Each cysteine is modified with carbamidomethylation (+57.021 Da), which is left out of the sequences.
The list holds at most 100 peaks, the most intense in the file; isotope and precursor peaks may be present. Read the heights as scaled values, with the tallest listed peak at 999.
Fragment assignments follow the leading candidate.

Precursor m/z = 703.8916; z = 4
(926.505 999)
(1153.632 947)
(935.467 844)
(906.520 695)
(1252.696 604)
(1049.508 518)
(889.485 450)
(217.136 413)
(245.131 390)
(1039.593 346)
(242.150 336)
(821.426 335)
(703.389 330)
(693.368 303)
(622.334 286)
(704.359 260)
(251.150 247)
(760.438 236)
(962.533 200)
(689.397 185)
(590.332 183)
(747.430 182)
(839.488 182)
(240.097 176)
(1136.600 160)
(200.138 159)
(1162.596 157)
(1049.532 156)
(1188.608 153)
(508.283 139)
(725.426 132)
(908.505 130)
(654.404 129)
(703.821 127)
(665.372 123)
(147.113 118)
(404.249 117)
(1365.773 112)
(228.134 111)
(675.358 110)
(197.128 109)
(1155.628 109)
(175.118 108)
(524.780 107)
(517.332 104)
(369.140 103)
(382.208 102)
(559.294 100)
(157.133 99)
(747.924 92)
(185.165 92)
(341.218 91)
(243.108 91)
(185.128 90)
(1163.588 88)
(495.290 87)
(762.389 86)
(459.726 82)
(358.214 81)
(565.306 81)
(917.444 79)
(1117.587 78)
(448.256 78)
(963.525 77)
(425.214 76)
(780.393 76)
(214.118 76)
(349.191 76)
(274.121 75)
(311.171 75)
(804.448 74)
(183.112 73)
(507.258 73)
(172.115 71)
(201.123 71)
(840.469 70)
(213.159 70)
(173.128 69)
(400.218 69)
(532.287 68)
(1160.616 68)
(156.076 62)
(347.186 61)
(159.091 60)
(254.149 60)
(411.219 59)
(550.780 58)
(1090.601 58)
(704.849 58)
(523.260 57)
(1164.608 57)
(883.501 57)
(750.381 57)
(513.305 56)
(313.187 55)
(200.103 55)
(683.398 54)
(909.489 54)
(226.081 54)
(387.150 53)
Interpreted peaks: 147.113 is y_1 +K, 404.249 is y_4 +GSI, 517.332 is y_5 +L, 654.404 is y_6 +H, 725.426 is y_7 +A, 839.488 is y_8 +N, 926.505 is y_9 +S, 1039.593 is y_10 +I, 1153.632 is y_11 +N, 1252.696 is y_12 +V, 1365.773 is y_13 +L, 683.398 is y_13++, 747.430 is y_15++ +GA, 251.150 is b_2 +LH, 508.283 is b_5 +GTV, 565.306 is b_6 +G, 622.334 is b_7 +G, 693.368 is b_8 +A, 347.186 is b_8++, 821.426 is b_9 +Q, 411.219 is b_9++, 935.467 is b_10 +N, 524.780 is b_11++ +L, 889.485 is b_28+++, 908.505 is y_9-H2O, 909.489 is y_9-NH3, 1136.600 is y_11-NH3, 675.358 is b_8-H2O, 917.444 is b_10-H2O, 459.726 is b_10-NH3++, 1117.587 is b_12-H2O, 559.294 is b_12-H2O++, 1188.608 is b_13-H2O, 665.372 is a_8, 157.133 is AL-CO internal, 173.128 is TV-CO internal, 183.112 is TV-H2O internal, 185.128 is AL internal, 185.165 is LV-CO internal, 200.103 is AQ internal, 200.138 is NL-CO internal, 201.123 is TV internal, 213.159 is LV internal, 214.118 is VN internal, 228.134 is NL internal, 242.150 is ALG internal, 243.108 is QN internal, 313.187 is ALGA internal, 341.218 is GALV internal
Sequences that fit: {"LHGTVGGAQNLSALGALVNISNAHLGSIK": "confident"}
Formula: C122H206N38O38; Theoretical neutral mass: 2811.5355 Da; Mass error: +0.6 ppm; Share of listed intensity explained: 59%; Source protein: Proline-, glutamic acid- and leucine-rich protein 1 (Pelp1, A0A8C2LCM9); Residues: 75-103

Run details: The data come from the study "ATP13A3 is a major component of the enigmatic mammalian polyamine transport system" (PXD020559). Origin (species): Cricetulus griseus. The study asks why mutant Chinese hamster ovary cells (CHO-MG) take up less polyamine and resist the polyamine synthesis inhibitor MGBG. Label-free membrane proteomics compared four biological replicates each of wild-type CHO and CHO-MG cells, alongside genome sequencing and knockdown or complementation of ATP13A3. The sample: strain: CHO cells; material: cells; extract: membrane fraction. Protein digestion was performed with trypsin. Spectra from Q Exactive HF. Multiply charged fragments may be listed at their singly charged m/z, since the data were charge-deconvoluted.